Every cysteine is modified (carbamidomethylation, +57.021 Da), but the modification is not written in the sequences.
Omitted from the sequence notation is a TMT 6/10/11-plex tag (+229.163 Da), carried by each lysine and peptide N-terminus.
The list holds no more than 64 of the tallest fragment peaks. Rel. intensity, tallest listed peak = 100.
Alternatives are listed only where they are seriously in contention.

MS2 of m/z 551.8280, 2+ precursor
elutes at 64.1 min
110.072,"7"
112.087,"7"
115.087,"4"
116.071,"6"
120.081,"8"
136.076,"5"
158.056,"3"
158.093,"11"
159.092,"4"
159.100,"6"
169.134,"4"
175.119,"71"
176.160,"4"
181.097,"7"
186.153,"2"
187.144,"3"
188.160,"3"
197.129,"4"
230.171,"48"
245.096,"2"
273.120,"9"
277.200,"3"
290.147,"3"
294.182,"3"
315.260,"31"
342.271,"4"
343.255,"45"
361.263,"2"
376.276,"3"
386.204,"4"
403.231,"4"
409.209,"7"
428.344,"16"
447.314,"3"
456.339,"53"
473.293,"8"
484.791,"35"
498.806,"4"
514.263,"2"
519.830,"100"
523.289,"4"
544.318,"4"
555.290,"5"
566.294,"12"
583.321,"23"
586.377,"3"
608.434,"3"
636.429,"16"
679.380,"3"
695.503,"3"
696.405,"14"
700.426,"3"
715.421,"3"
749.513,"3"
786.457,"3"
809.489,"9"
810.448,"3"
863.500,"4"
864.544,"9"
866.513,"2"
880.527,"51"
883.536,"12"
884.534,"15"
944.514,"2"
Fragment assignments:
519.830 → p-CH4SO++
175.119 → y1
456.339 → b2
230.171 → tag ion
343.255 → b1
315.260 → a1
583.321 → y5-CH4SO
428.344 → a2
636.429 → b4-CH4SO
696.405 → y6-CH4SO
158.093 → y1-NH3
273.120 → y2-NH3
864.544 → b6-CH4SO
112.087 → imm(R-NH3)
403.231 → y3
386.204 → y3-NH3
290.147 → y2
749.513 → b5-CH4SO
700.426 → b4
Possible peptides:
1. IIPM[+15.9949]LDR [50%]
2. LIPM[+15.9949]LDR [50%]

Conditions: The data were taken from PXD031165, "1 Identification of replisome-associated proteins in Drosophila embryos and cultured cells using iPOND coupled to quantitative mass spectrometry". Source organism: Drosophila melanogaster. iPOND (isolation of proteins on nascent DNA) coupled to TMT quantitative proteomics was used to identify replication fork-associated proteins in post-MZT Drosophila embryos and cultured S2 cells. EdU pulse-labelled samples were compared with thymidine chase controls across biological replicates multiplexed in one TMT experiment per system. Experimental condition: extract: iPOND streptavidin pull-down of EdU-labelled nascent chromatin; multiplexed conditions: EdU pulse and thymidine chase replicates. Protein cleavage by trypsin. Method used for fragmentation: HCD.